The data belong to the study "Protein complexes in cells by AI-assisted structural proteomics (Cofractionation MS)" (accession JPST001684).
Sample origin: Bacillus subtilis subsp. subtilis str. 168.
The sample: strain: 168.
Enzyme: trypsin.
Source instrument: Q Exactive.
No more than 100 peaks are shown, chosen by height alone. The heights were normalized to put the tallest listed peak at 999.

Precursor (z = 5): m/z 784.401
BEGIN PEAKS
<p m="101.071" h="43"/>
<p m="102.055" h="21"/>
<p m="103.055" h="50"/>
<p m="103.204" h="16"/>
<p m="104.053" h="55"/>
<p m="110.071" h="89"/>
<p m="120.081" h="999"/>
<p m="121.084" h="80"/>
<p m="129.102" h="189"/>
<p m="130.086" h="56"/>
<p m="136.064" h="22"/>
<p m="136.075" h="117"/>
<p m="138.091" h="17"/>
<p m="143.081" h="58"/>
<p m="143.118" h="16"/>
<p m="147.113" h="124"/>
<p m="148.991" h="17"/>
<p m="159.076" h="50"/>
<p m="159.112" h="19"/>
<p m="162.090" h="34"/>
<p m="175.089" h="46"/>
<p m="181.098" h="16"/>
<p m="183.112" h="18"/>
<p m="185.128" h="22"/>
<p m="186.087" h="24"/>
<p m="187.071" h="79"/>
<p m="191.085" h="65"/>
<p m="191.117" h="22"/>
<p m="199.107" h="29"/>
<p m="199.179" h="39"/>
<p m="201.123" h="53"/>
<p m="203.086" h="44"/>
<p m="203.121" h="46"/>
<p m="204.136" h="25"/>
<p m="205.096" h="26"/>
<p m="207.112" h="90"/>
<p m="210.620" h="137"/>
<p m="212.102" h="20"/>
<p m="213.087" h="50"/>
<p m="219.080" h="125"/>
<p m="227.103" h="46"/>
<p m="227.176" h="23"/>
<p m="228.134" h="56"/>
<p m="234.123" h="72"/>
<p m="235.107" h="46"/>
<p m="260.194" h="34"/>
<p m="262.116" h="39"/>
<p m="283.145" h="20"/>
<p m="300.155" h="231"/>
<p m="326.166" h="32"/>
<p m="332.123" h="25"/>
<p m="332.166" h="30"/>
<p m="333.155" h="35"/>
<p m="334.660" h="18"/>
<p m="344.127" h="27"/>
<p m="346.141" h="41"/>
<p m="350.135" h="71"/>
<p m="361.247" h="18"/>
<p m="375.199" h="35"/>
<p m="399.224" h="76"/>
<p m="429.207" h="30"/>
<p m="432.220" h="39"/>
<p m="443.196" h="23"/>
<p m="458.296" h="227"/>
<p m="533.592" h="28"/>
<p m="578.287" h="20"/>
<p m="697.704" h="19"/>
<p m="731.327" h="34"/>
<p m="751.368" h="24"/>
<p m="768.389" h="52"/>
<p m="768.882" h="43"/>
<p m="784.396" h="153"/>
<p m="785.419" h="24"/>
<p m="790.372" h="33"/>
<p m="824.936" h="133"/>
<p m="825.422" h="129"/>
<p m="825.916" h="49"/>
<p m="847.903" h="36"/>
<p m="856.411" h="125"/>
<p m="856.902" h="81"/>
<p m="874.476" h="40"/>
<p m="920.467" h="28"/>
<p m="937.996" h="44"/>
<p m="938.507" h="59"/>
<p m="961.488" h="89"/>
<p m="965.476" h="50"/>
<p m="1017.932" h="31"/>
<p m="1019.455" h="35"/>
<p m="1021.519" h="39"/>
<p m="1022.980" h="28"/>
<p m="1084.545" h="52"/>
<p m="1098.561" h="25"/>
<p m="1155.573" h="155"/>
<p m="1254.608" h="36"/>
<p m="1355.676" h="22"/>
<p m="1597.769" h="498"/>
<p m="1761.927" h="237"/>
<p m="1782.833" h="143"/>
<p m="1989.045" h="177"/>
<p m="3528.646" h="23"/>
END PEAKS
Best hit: DALVKEIEADKHDAIILNFANPDMVGHSGMVEPTIK [confident]
Elemental formula: C172H277N45O55S2; Calculated monoisotopic mass: 3916.9703 Da; Protein: 2,3-bisphosphoglycerate-independent phosphoglycerate mutase (gpmI, P39773); Location: 381-416; Taxon: Bacillus subtilis; Neutral mass: 3916.969 Da
Matched peaks: imm(E) (102.055); imm(M) (104.053); imm(H) (110.071); imm(F) (120.081); imm(F) isotope (121.084); y1-H2O (129.102); y1-NH3 (130.086); y1 (147.113); a2 (159.076); int(PT-H2O) (181.098); int(AL) (185.128); int(AN) (186.087); b2 (187.071); int(PT) (199.107); int(II-CO) (199.179); int(NP) (212.102); int(PD) (213.087); int(EP) (227.103); int(II) (227.176); int(LN) (228.134); int(NF-CO) (234.123); y2 (260.194); int(NF) (262.116); b3 (300.155); int(NFA) (333.155); int(PDM) (344.127); int(DMV) (346.141); y3 (361.247); int(LNF) (375.199); b4 (399.224); int(PDMV) (443.196); y4 (458.296); y11++ (578.287); b14++ (768.389); precursor^5 (784.396); y15-H2O++ (790.372); b15++ (824.936); y16-NH3++ (847.903); y16++ (856.411); y8 (874.476); b17++ (937.996); y9 (961.488); y18++ (965.476); b10 (1084.545); y10 (1098.561); y11 (1155.573); y15 (1597.769); b16 (1761.927); y17 (1782.833); b18 (1989.045)